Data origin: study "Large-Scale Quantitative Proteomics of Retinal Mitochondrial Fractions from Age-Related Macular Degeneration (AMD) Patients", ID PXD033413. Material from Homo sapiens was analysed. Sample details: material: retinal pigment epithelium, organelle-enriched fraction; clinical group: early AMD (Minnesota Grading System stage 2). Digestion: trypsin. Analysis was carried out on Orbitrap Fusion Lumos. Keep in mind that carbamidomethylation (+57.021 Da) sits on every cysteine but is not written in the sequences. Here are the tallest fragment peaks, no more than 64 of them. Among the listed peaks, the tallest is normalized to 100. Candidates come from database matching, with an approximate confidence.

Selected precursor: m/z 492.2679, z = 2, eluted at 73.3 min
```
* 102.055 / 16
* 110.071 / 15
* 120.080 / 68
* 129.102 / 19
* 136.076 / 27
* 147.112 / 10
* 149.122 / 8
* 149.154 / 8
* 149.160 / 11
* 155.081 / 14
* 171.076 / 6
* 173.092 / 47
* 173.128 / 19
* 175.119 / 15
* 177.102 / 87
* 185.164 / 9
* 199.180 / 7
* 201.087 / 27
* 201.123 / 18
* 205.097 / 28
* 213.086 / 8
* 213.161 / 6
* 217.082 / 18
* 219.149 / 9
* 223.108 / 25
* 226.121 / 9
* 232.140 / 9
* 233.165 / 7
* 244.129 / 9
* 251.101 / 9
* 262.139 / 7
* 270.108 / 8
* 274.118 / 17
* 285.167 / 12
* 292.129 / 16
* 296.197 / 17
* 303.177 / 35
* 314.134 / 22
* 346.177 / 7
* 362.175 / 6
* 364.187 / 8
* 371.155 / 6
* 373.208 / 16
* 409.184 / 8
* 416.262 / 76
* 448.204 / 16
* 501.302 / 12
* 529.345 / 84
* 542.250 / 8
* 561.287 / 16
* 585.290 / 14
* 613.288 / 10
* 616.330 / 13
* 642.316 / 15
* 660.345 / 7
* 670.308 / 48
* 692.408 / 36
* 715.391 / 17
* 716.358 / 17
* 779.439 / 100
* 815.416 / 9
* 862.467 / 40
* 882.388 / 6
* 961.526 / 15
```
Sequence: GFSYLLAGR
Confidence: near certain
Formula: C46H70N12O12
Monoisotopic mass: 982.5236 Da
Error: -2.4 ppm
Bond coverage: 7 of 8
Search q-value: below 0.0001
Order taken from the database: G1-F2
Ions assigned: 175.119 is y(1); 232.140 is y(2); 303.177 is y(3); 416.262 is y(4); 529.345 is y(5); 692.408 is y(6); 779.439 is y(7); 205.097 is b(2); 292.129 is b(3); 285.167 is y(3)-H2O; 274.118 is b(3)-H2O; 177.102 is a(2); 223.108 is SY-CO internal; 251.101 is SY internal; 346.177 is SYL-H2O internal; 364.187 is SYL internal; 120.080 is imm F; 136.076 is imm Y
Probably mixed in: AELSLVFVDKPEK, charge 3, m/z 492.28; its peaks: 147.112 is y(1); 201.087 is b(2); 373.208 is y(3); 501.302 is y(4); 616.330 is y(5); 862.467 is y(7)